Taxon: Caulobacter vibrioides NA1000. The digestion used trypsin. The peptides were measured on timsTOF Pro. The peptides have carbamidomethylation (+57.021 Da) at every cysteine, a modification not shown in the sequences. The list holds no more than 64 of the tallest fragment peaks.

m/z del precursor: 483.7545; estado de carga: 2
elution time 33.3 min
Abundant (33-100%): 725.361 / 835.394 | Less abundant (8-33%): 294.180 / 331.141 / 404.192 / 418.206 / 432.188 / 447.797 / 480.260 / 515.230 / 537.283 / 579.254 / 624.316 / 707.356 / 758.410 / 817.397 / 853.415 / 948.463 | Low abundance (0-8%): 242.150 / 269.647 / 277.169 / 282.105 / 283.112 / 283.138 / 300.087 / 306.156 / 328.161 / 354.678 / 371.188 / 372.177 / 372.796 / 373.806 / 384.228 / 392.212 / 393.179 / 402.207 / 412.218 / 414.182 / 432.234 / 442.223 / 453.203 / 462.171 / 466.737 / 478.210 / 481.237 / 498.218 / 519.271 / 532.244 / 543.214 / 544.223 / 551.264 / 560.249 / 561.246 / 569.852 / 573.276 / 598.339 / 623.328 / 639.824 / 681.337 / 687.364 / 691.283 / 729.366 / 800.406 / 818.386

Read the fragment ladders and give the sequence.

The neutral mass calculated from the precursor m/z 483.7545 and charge 2+ is 965.494 Da.

Starting from water plus a proton (19.018), the y series reads from the C-terminus:
y2 294.180: +275.162 = possibly F + K (order not shown)
y3 480.260: +186.080 = W
y4 537.283: +57.023 = G
y5 624.316: +87.033 = S
y6 725.361: +101.045 = T
y7 853.415: +128.054 = Q
From the end of the y ladder to the whole peptide (MH+): 113.09 = L/I

Putting the steps together: LQTSGW<gap 275.162>. This is not a full sequence. L stands for leucine or isoleucine, which have the same mass.

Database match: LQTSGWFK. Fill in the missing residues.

275.162 Da is FK, whose residues add up to 275.163.
The peptide's calculated mass is 965.497 Da.

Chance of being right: 0.99
Peak annotations: b2 242.150, y2 294.180, SGW internal 331.141, b4-H2O 412.218, y7-H2O 2+ 418.206, TSGW internal 432.188, SGWF internal 478.210, y3 480.260, y4-H2O 519.271, y4 537.283, y5 624.316, y6-H2O 707.356, y6 725.361, y7 853.415